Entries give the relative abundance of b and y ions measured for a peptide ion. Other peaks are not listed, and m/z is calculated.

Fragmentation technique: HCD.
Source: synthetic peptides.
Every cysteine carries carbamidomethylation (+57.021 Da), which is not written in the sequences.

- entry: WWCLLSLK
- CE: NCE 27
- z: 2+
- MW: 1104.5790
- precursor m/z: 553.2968
mz = 147.113, ab = 12, assignment = y1
mz = 260.197, ab = 10, assignment = y2
mz = 347.229, ab = 26, assignment = y3
mz = 373.166, ab = 12, assignment = b2
mz = 460.313, ab = 14, assignment = y4
mz = 533.197, ab = 4, assignment = b3
mz = 573.397, ab = 15, assignment = y5
mz = 733.428, ab = 100, assignment = y6
mz = 919.507, ab = 38, assignment = y7
mz = 959.481, ab = 37, assignment = b7

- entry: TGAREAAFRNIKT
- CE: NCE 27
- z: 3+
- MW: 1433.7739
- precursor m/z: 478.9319
mz = 120.066, ab = 31, assignment = y1
mz = 159.076, ab = 2, assignment = b2
mz = 230.114, ab = 1, assignment = b3
mz = 248.160, ab = 5, assignment = y2
mz = 258.132, ab = 1, assignment = b5²⁺
mz = 293.651, ab = 2, assignment = b6²⁺
mz = 329.169, ab = 1, assignment = b7²⁺
mz = 361.245, ab = 1, assignment = y3
mz = 386.215, ab = 1, assignment = b4
mz = 402.704, ab = 1, assignment = b8²⁺
mz = 460.769, ab = 2, assignment = y8²⁺
mz = 480.754, ab = 4, assignment = b9²⁺
mz = 515.257, ab = 3, assignment = b5
mz = 537.776, ab = 29, assignment = b10²⁺
mz = 586.294, ab = 4, assignment = b6
mz = 594.318, ab = 66, assignment = b11²⁺
mz = 603.341, ab = 8, assignment = y10²⁺
mz = 631.389, ab = 1, assignment = y5
mz = 638.860, ab = 1, assignment = y11²⁺
mz = 657.331, ab = 3, assignment = b7
mz = 658.365, ab = 100, assignment = b12²⁺
mz = 667.370, ab = 19, assignment = y12²⁺
mz = 778.457, ab = 1, assignment = y6

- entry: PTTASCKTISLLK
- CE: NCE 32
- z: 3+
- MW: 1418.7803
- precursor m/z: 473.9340
mz = 147.113, ab = 100, assignment = y1
mz = 187.144, ab = 16, assignment = y3²⁺
mz = 199.108, ab = 35, assignment = b2
mz = 260.197, ab = 48, assignment = y2
mz = 300.155, ab = 6, assignment = b3
mz = 371.193, ab = 14, assignment = b4
mz = 373.281, ab = 7, assignment = y3
mz = 401.773, ab = 5, assignment = y7²⁺
mz = 424.203, ab = 5, assignment = b8²⁺
mz = 460.313, ab = 36, assignment = y4
mz = 480.745, ab = 5, assignment = b9²⁺
mz = 481.789, ab = 9, assignment = y8²⁺
mz = 524.261, ab = 4, assignment = b10²⁺
mz = 525.305, ab = 23, assignment = y9²⁺
mz = 560.823, ab = 30, assignment = y10²⁺
mz = 573.397, ab = 21, assignment = y5
mz = 611.347, ab = 56, assignment = y11²⁺
mz = 661.871, ab = 68, assignment = y12²⁺
mz = 674.445, ab = 54, assignment = y6
mz = 746.350, ab = 6, assignment = b7
mz = 802.540, ab = 13, assignment = y7
mz = 962.570, ab = 9, assignment = y8
mz = 1047.514, ab = 5, assignment = b10
mz = 1049.602, ab = 16, assignment = y9
mz = 1120.639, ab = 11, assignment = y10
mz = 1160.598, ab = 5, assignment = b11

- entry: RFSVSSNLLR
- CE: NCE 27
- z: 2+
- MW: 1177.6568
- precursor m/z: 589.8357
mz = 175.119, ab = 100, assignment = y1
mz = 288.203, ab = 4, assignment = y2
mz = 304.177, ab = 2, assignment = b2
mz = 389.696, ab = 4, assignment = b7²⁺
mz = 391.209, ab = 2, assignment = b3
mz = 401.287, ab = 4, assignment = y3
mz = 446.238, ab = 13, assignment = b8²⁺
mz = 490.277, ab = 4, assignment = b4
mz = 502.780, ab = 3, assignment = b9²⁺
mz = 511.785, ab = 3, assignment = y9²⁺
mz = 515.330, ab = 3, assignment = y4
mz = 577.309, ab = 5, assignment = b5
mz = 664.341, ab = 4, assignment = b6
mz = 689.394, ab = 7, assignment = y6
mz = 778.384, ab = 23, assignment = b7
mz = 875.495, ab = 13, assignment = y8
mz = 891.468, ab = 28, assignment = b8
mz = 1004.552, ab = 53, assignment = b9
mz = 1022.563, ab = 36, assignment = y9

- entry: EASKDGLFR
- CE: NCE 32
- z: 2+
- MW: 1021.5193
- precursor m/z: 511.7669
mz = 175.119, ab = 72, assignment = y1
mz = 322.187, ab = 14, assignment = y2
mz = 368.211, ab = 13, assignment = y6²⁺
mz = 411.727, ab = 31, assignment = y7²⁺
mz = 447.246, ab = 13, assignment = y8²⁺
mz = 492.293, ab = 55, assignment = y4
mz = 607.320, ab = 100, assignment = y5
mz = 735.415, ab = 23, assignment = y6
mz = 822.447, ab = 44, assignment = y7
mz = 893.484, ab = 6, assignment = y8

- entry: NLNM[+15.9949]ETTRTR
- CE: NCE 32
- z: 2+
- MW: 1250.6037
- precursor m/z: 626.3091
mz = 175.119, ab = 83, assignment = y1
mz = 228.134, ab = 100, assignment = b2
mz = 276.167, ab = 28, assignment = y2
mz = 317.685, ab = 26, assignment = y5²⁺
mz = 342.177, ab = 28, assignment = b3
mz = 382.206, ab = 9, assignment = y6²⁺
mz = 432.268, ab = 8, assignment = y3
mz = 455.724, ab = 18, assignment = y7²⁺
mz = 489.213, ab = 15, assignment = b4
mz = 512.746, ab = 45, assignment = y8²⁺
mz = 533.315, ab = 11, assignment = y4
mz = 569.288, ab = 23, assignment = y9²⁺
mz = 634.363, ab = 45, assignment = y5
mz = 763.406, ab = 20, assignment = y6
mz = 910.441, ab = 8, assignment = y7
mz = 976.452, ab = 9, assignment = b8
mz = 1024.484, ab = 16, assignment = y8
mz = 1077.499, ab = 12, assignment = b9

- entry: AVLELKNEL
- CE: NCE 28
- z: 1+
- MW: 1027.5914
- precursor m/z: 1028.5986
mz = 171.113, ab = 8, assignment = b2
mz = 284.197, ab = 26, assignment = b3
mz = 375.187, ab = 4, assignment = y3
mz = 413.239, ab = 100, assignment = b4
mz = 503.282, ab = 66, assignment = y4
mz = 526.324, ab = 55, assignment = b5
mz = 616.366, ab = 40, assignment = y5
mz = 654.419, ab = 15, assignment = b6
mz = 745.409, ab = 15, assignment = y6
mz = 768.461, ab = 57, assignment = b7
mz = 858.493, ab = 19, assignment = y7
mz = 897.504, ab = 73, assignment = b8

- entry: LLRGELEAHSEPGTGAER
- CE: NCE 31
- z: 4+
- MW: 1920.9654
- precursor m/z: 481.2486
mz = 175.119, ab = 25, assignment = y1
mz = 188.103, ab = 5, assignment = y3²⁺
mz = 216.614, ab = 2, assignment = y4²⁺
mz = 227.175, ab = 2, assignment = b2
mz = 267.138, ab = 5, assignment = y5²⁺
mz = 285.174, ab = 2, assignment = b5²⁺
mz = 304.162, ab = 38, assignment = y2
mz = 341.716, ab = 1, assignment = b6²⁺
mz = 344.175, ab = 2, assignment = y7²⁺
mz = 375.199, ab = 41, assignment = y3
mz = 383.277, ab = 2, assignment = b3
mz = 406.237, ab = 3, assignment = b7²⁺
mz = 412.551, ab = 5, assignment = b11³⁺
mz = 432.220, ab = 100, assignment = y4
mz = 497.591, ab = 1, assignment = b14³⁺
mz = 510.285, ab = 29, assignment = b9²⁺
mz = 533.268, ab = 22, assignment = y5
mz = 553.801, ab = 30, assignment = b10²⁺
mz = 569.341, ab = 29, assignment = b5
mz = 590.289, ab = 8, assignment = y6
mz = 618.323, ab = 91, assignment = b11²⁺
mz = 666.849, ab = 7, assignment = b12²⁺
mz = 682.425, ab = 12, assignment = b6
mz = 687.342, ab = 7, assignment = y7
mz = 695.360, ab = 44, assignment = b13²⁺
mz = 811.467, ab = 36, assignment = b7
mz = 882.504, ab = 41, assignment = b8
mz = 1019.563, ab = 5, assignment = b9
mz = 1235.638, ab = 3, assignment = b11

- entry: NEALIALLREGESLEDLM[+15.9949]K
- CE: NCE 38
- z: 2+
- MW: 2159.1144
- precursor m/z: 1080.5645
mz = 147.113, ab = 16, assignment = y1
mz = 244.093, ab = 79, assignment = b2
mz = 294.148, ab = 27, assignment = y2
mz = 315.130, ab = 100, assignment = b3
mz = 407.232, ab = 9, assignment = y3
mz = 428.214, ab = 37, assignment = b4
mz = 522.259, ab = 6, assignment = y4
mz = 541.298, ab = 8, assignment = b5
mz = 612.335, ab = 7, assignment = b6
mz = 651.302, ab = 2, assignment = y5
mz = 725.419, ab = 3, assignment = b7
mz = 994.604, ab = 5, assignment = b9
mz = 1123.647, ab = 3, assignment = b10
mz = 1180.668, ab = 2, assignment = b11
mz = 1309.711, ab = 8, assignment = b12
mz = 1322.626, ab = 1, assignment = y11
mz = 1396.743, ab = 3, assignment = b13
mz = 1509.827, ab = 2, assignment = b14
mz = 1619.831, ab = 1, assignment = y14
mz = 1638.870, ab = 3, assignment = b15
mz = 1753.897, ab = 12, assignment = b16